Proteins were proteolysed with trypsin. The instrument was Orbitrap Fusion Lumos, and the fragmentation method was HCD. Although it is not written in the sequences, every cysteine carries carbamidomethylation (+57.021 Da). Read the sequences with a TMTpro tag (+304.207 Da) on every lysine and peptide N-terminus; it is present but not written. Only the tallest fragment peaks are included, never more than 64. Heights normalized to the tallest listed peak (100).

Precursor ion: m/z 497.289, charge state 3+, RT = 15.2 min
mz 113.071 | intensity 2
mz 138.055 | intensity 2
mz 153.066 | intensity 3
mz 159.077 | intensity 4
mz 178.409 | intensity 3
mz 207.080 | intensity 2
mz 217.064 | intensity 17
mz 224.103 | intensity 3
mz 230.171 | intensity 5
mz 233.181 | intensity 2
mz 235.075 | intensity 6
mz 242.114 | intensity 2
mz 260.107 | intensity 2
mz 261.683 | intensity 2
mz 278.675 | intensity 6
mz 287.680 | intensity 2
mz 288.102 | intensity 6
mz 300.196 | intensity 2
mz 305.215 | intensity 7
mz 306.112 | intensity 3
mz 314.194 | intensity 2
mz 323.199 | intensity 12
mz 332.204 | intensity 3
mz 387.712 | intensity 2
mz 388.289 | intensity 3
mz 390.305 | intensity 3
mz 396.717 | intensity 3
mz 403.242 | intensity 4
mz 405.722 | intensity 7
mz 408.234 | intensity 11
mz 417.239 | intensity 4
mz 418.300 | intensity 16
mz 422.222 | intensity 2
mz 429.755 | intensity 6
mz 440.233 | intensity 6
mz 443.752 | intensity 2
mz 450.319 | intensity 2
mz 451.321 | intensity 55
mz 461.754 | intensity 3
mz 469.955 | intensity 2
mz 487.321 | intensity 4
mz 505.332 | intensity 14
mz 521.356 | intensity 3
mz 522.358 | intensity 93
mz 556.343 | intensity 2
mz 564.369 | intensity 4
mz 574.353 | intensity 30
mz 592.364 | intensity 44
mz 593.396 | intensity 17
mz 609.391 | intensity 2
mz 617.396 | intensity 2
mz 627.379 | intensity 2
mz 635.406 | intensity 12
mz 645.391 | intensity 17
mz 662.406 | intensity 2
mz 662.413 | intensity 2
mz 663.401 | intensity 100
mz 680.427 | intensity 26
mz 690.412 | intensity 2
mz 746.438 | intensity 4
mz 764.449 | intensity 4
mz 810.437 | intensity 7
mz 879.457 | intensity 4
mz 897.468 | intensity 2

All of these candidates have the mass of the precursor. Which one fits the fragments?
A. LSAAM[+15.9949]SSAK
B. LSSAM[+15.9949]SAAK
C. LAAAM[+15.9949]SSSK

The answer is LSSAM[+15.9949]SAAK, option B. Tally of matched b and y ions: 6 for A, 11 for B and 2 for C.

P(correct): 99%
Peak identities: 663.401 -> b_4+ | 522.358 -> y_2+ | 451.321 -> y_1+ | 592.364 -> b_3+ | 574.353 -> b_3-H2O+ | 680.427 -> y_4+ | 217.064 -> internal-M[+15.9949]S-H2O | 593.396 -> y_3+ | 645.391 -> b_4-H2O+ | 418.300 -> b_1+ | 505.332 -> b_2+ | 635.406 -> a_4+ | 405.722 -> y_5-NH3++ | 810.437 -> b_5+ | 305.215 -> cleaved tag | 288.102 -> internal-SAM[+15.9949]-H2O | 235.075 -> internal-M[+15.9949]S | 879.457 -> b_6-H2O+ | 564.369 -> a_3+ | 159.077 -> internal-SA | 487.321 -> b_2-H2O+ | 746.438 -> b_5-CH4SO+ | 306.112 -> internal-SAM[+15.9949] | 332.204 -> y_4-NH3++ | 390.305 -> a_1+ | 662.413 -> y_4-H2O+ | 207.080 -> internal-M[+15.9949]S-CO | 897.468 -> b_6+ | 261.683 -> y_2++